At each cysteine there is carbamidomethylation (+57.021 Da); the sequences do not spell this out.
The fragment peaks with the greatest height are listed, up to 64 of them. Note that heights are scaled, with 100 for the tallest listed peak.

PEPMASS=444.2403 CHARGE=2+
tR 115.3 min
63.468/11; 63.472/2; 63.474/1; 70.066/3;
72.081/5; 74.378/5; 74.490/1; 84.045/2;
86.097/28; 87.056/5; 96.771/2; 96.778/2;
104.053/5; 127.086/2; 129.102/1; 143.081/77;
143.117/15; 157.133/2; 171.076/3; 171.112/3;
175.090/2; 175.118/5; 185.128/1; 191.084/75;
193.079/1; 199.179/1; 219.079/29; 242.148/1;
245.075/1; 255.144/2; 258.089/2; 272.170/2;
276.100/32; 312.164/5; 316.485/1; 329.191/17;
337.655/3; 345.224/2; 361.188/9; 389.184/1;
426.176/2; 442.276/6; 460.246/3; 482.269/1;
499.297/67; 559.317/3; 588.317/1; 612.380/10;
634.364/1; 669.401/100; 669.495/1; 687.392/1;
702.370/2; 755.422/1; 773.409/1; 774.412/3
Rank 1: AM[Oxidation]GIGIGPR (0.99)
Theoretical neutral mass: 886.4695 Da; Precursor mass error: -3.9 ppm; Explained intensity: 73%; Backbone bonds with an ion: 7 of 8; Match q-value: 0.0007; Specificity: one end was not made by the enzyme
Fragment ions:
63.468/11 (none); 63.472/2 (none); 63.474/1 (none); 70.066/3 (imm. P);
72.081/5 (none); 74.378/5 (none); 74.490/1 (none); 84.045/2 (none);
86.097/28 (imm. L/I); 87.056/5 (none); 96.771/2 (none); 96.778/2 (none);
104.053/5 (imm. M); 127.086/2 (none); 129.102/1 (none); 143.081/77 (none);
143.117/15 (int(GI-CO)); 157.133/2 (none); 171.076/3 (none); 171.112/3 (int(GI));
175.090/2 (none); 175.118/5 (y1); 185.128/1 (none); 191.084/75 (a2);
193.079/1 (none); 199.179/1 (none); 219.079/29 (b2); 242.148/1 (none);
245.075/1 (none); 255.144/2 (y2-NH3); 258.089/2 (b3-H2O); 272.170/2 (y2);
276.100/32 (b3); 312.164/5 (y3-NH3); 316.485/1 (none); 329.191/17 (y3);
337.655/3 (none); 345.224/2 (none); 361.188/9 (a4); 389.184/1 (b4);
426.176/2 (none); 442.276/6 (y4); 460.246/3 (none); 482.269/1 (y5-NH3);
499.297/67 (y5); 559.317/3 (none); 588.317/1 (none); 612.380/10 (y6);
634.364/1 (none); 669.401/100 (y7); 669.495/1 (none); 687.392/1 (none);
702.370/2 (none); 755.422/1 (none); 773.409/1 (none); 774.412/3 (none)

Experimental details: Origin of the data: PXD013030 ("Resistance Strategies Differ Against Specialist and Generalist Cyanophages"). The sample: organism: Synechococcus; treatment: cyanophage infection. Cleavage enzyme: trypsin. Note that the data were acquired on Q Exactive with HCD fragmentation.